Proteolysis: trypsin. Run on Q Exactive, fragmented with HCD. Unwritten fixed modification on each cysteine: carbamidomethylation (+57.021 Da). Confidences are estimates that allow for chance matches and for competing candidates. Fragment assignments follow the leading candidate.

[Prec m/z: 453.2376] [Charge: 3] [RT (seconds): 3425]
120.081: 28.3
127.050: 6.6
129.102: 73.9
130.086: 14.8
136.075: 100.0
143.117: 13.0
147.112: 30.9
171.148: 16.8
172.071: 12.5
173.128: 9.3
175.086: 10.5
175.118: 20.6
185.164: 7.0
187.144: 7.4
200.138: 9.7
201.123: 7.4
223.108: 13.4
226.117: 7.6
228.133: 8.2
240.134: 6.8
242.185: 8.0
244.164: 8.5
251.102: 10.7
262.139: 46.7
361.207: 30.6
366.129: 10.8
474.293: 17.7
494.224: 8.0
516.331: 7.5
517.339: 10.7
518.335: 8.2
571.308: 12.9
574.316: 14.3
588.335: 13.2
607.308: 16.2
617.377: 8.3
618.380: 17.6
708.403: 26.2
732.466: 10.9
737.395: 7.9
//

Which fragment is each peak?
{"147.112": "y1 +K", "262.139": "y2 +D", "361.207": "y3 +V", "474.293": "y4 +L", "588.335": "y5 +N", "242.185": "b2 +LK", "607.308": "b5 +SYD", "129.102": "y1-H2O", "130.086": "y1-NH3", "571.308": "y5-NH3", "200.138": "internal-NL-CO", "223.108": "internal-SY-CO", "228.133": "internal-NL", "251.102": "internal-SY", "366.129": "internal-SYD", "494.224": "internal-KSYD", "136.075": "immonium Y"}

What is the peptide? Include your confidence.
#1 LKSYDYNLVDK | near certain, 99%